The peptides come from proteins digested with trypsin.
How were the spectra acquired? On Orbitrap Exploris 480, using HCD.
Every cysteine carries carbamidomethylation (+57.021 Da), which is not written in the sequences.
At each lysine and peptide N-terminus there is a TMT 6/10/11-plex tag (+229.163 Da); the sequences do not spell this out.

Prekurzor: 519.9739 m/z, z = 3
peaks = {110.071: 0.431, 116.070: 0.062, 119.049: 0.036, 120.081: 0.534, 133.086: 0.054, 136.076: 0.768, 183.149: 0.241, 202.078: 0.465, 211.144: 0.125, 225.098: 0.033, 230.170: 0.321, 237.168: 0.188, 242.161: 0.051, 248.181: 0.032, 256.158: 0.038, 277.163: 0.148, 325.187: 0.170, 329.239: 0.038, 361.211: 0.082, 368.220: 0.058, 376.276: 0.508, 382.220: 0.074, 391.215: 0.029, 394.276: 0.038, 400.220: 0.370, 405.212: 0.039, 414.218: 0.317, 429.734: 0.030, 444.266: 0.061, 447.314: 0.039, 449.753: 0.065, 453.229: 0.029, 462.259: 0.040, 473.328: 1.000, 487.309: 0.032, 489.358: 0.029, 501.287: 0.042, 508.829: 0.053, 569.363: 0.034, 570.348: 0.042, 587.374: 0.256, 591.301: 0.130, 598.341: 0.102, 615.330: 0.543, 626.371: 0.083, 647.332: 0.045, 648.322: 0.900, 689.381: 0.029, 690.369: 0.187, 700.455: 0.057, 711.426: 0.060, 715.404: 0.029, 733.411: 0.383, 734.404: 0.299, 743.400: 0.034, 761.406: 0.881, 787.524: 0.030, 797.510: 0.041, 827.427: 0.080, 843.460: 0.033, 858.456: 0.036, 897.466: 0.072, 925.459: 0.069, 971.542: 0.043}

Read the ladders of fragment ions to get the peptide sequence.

The precursor has m/z 519.9739 and charge 3+, which gives a neutral mass of 1556.900 Da.

y series (read from the C-terminus; start 19.018, water plus a proton):
y1 376.276: +357.258 = K(+229.16)
y2 473.328: +97.052 = P
y3 587.374: +114.046 = N
y4 700.455: +113.081 = L/I
y5 797.510: +97.055 = P
Intact peptide (MH+) less the final y ion: 760.40 = residues not identified by this step

b series, read from the N-terminus, starting from a proton (1.007):
b1 361.211: +360.204 = M with the terminal +229.16
b2 462.259: +101.048 = T
b3 591.301: +129.042 = E
b4 648.322: +57.021 = G
b5 761.406: +113.084 = L/I
b6 858.456: +97.050 = P
b7 971.542: +113.086 = L/I
Last b -> MH+ - H2O (whole peptide): 568.35 = residues not identified by this step

The peptide assignment is MTEGLPLNPK, for which the calculated mass is 1556.900 Da. Telling L from I takes more than these masses.

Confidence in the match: secure
Peak identities: {"376.28": "y1", "473.33": "y2", "237.17": "y2^2", "587.37": "y3", "700.46": "y4", "797.51": "y5", "361.21": "b1", "462.26": "b2", "591.30": "b3", "648.32": "b4", "761.41": "b5", "858.46": "b6", "971.54": "b7", "569.36": "y3-H2O", "570.35": "y3-NH3", "743.40": "b5-H2O", "733.41": "a5", "325.19": "PLN internal", "230.17": "tag ion"}